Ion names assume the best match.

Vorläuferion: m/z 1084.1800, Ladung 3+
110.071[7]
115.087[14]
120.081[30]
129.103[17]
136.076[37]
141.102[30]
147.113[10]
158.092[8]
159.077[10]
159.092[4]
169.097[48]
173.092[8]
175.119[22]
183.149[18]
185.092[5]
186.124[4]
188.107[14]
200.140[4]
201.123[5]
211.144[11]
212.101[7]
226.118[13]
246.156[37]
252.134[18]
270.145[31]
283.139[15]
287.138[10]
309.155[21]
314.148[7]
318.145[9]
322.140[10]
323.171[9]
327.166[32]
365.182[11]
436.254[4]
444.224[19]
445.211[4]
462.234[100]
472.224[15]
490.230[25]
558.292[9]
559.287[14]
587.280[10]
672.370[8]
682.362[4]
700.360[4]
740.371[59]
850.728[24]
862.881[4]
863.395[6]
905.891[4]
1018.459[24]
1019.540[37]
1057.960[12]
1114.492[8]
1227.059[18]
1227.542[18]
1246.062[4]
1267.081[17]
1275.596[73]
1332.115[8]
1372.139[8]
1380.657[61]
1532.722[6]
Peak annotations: 120.08 (immonium F), 136.08 (immonium Y), 141.10 (a2), 158.09 (y1-NH3), 159.08 (int TG), 169.10 (b2), 173.09 (int AT), 175.12 (y1), 183.15 (int PL-CO), 211.14 (int PL), 226.12 (int PQ), 246.16 (y2), 252.13 (b3-H2O), 270.15 (b3), 309.16 (b4-H2O), 318.15 (int GYP), 322.14 (int TGY), 323.17 (int PPQ), 327.17 (b4), 436.25 (int LPPQ), 462.23 (a5), 472.22 (b5-H2O), 490.23 (b5), 559.29 (a6), 587.28 (b6), 672.37 (a7), 682.36 (b7-H2O), 700.36 (b7), 740.37 (y6), 862.88 (y14^2), 1018.46 (y8), 1057.96 (y17^2), 1114.49 (y18^2), 1227.06 (y20^2), 1267.08 (y21-NH3^2), 1275.60 (y21^2), 1332.12 (y22^2), 1372.14 (y23-NH3^2), 1380.66 (y23^2), 1532.72 (y26-NH3^2)
Proposed peptides:
1. PATGYPLPPQIFNESQYRGDYDAFFEAR isolated at M+1 | 0.90
Mods: none | Calculated monoisotopic mass: 3248.5203 Da | Protein: Adapter SH3BGRL (SH3BGRL, O75368) | Location: 59-86 | Neutral mass: 3249.518 Da (M+1 peak) | Residues whose order the peaks leave open: P1-A2, P9-Q10, F12-E14, S15-D20, Y21-D22, A23-E26

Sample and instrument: Material from Homo sapiens was analysed. Sample conditions: material: peripheral blood mononuclear cells; treatment: untreated control; extract: cytoplasmic proteins; method: LC-MS/MS, Q Exactive. Cleaved with trypsin. Spectra were acquired by HCD fragmentation.